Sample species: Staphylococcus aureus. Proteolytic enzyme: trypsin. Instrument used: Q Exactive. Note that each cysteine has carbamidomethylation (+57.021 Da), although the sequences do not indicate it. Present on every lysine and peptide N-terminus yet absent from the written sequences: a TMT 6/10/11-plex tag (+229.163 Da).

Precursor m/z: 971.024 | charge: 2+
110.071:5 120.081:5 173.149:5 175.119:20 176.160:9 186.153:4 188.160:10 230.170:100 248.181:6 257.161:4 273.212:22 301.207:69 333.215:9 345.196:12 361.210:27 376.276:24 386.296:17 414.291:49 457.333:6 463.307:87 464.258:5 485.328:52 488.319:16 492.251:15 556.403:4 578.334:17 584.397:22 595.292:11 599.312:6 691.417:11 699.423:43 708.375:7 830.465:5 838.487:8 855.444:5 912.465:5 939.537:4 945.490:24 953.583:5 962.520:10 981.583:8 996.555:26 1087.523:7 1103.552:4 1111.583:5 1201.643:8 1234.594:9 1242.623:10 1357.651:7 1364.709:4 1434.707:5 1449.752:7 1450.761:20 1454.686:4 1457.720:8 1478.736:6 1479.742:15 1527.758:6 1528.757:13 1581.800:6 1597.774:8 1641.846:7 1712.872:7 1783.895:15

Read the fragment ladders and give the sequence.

The precursor's neutral mass is 1940.033 Da, given m/z 971.024 and charge 2+.

y ladder from the C-terminus, baseline water + proton = 19.018:
y1 376.276: +357.258 = K(+229.16)
y2 463.307: +87.031 = S
y3 578.334: +115.027 = D
y4 691.417: +113.083 = L/I
y5 838.487: +147.070 = F
y6 939.537: +101.050 = T
y7 996.555: +57.018 = G
y8 1111.583: +115.028 = D
y9 1242.623: +131.040 = M
y10 1357.651: +115.028 = D
y12 1527.758: +170.107 = maybe A + V, or G + L/I; order not shown
Beyond the last y ion, up to the whole peptide (MH+): 413.28 = maybe A + L/I, after taking off the terminal +229.16; order not shown

Series: b; read from: N-terminus; start: a proton (1.007):
b1 301.207: +300.200 = A with the terminal +229.16
b2 414.291: +113.084 = L/I
b3 485.328: +71.037 = A
b4 584.397: +99.069 = V
b5 699.423: +115.026 = D
b6 830.465: +131.042 = M
b7 945.490: +115.025 = D
b9 1103.552: +158.062 = maybe A + S, or G + T; order not shown
b(n) 1478.736: +375.184 = residues not identified by this step
What remains between the final b ion and the whole peptide (MH+, less water)? 444.29 = maybe K(+229.16) + S; order not shown

The match is AIAVDMDGTFLDSK (calculated mass 1940.033 Da). The ladders do not distinguish L from I.

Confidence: 99%
Assigned peaks: [(376.276, "y1 +K"), (463.307, "y2 +S"), (578.334, "y3 +D"), (691.417, "y4 +L"), (838.487, "y5 +F"), (939.537, "y6 +T"), (996.555, "y7 +G"), (1111.583, "y8 +D"), (1242.623, "y9 +M"), (1357.651, "y10 +D"), (1527.758, "y12 +AV"), (301.207, "b1 +A"), (414.291, "b2 +I"), (485.328, "b3 +A"), (584.397, "b4 +V"), (699.423, "b5 +D"), (830.465, "b6 +M"), (945.490, "b7 +D"), (1103.552, "b9 +GT"), (1478.736, "b12 +FLD"), (273.212, "a1"), (386.296, "a2"), (457.333, "a3"), (556.403, "a4"), (120.081, "F immonium"), (230.170, "tag ion")]